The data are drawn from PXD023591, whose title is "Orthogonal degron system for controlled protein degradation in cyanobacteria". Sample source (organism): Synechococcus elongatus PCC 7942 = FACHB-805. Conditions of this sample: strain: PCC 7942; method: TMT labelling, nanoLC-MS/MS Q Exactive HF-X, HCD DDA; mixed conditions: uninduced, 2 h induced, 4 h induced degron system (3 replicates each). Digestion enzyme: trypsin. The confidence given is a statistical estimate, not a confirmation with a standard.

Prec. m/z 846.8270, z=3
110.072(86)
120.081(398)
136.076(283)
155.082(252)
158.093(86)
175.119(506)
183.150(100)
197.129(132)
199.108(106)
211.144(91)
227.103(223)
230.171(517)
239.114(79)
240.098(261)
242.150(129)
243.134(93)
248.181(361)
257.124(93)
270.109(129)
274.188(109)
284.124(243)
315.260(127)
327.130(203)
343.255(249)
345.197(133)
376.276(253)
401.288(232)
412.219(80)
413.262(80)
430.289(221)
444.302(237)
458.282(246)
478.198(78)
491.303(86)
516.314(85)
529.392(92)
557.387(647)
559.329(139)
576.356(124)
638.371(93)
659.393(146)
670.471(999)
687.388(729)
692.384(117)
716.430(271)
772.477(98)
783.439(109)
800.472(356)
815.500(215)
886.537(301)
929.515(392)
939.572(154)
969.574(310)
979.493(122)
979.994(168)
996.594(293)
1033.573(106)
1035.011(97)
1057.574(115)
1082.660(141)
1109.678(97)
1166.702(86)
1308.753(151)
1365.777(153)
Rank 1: [TMT6plex]-ITLLPGDGIGPEIM[Oxidation]AVTVDILR [90%]
Modifications: a TMT 6/10/11-plex tag on the N-terminus and oxidation on M14
Formula: C111[13C]4H197N26[15N]O34S
Error: +9.8 ppm
Bonds covered: 15 of 21
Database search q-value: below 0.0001
Protein: 3-isopropylmalate dehydrogenase (leuB, Q31N34)
Organism: Synechococcus elongatus
Order taken from the database: P5-D7, P11-I13, T17-V18
Annotated peaks: 175.119 y1 +R, 401.288 y3 +IL, 516.314 y4 +D, 716.430 y6 +TV, 815.500 y7 +V, 886.537 y8 +A, 1033.573 y9 +M[Oxidation], 343.255 b1 +[TMT6plex]-I, 444.302 b2 +T, 557.387 b3 +L, 670.471 b4 +L, 939.572 b7 +PGD, 996.594 b8 +G, 1109.678 b9 +I, 1166.702 b10 +G, 158.093 y1-NH3, 969.574 y9-CH4SO, 1082.660 y10-CH4SO, 1308.753 y12-CH4SO, 1365.777 y13-CH4SO, 315.260 a1, 529.392 a3, 270.109 PGD internal, 284.124 GPE internal, 327.130 PGDG internal, 230.171 tag ion